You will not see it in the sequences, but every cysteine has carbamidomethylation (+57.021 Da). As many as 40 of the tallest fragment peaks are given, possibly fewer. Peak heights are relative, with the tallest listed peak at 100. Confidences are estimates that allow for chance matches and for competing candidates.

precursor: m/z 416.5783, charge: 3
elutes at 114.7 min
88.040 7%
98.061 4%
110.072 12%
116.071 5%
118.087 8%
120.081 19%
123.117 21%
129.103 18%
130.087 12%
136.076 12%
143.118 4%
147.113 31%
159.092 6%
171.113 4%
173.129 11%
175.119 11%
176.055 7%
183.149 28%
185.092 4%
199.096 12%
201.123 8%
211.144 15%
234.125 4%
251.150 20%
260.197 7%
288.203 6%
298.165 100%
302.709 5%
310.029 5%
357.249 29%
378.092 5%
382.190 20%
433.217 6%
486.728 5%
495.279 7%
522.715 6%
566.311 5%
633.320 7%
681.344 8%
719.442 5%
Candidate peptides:
* LHMLADPLPIK | very strong
Mods: none
Mass error: +1.8 ppm
Explained intensity: 35%
Bonds covered: 8 of 10
Peak annotations:
  88.040 immonium D
  110.072 immonium H
  129.103 y1-H2O
  130.087 y1-NH3
  147.113 y1
  251.150 b2
  260.197 y2
  357.249 y3
  382.190 b3
  495.279 b4
  566.311 b5
  681.344 b6

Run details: Species listed for the study: Caenorhabditis elegans and Homo sapiens. Proteins were digested with trypsin. The spectra come from Q Exactive HF, and fragmentation was by HCD.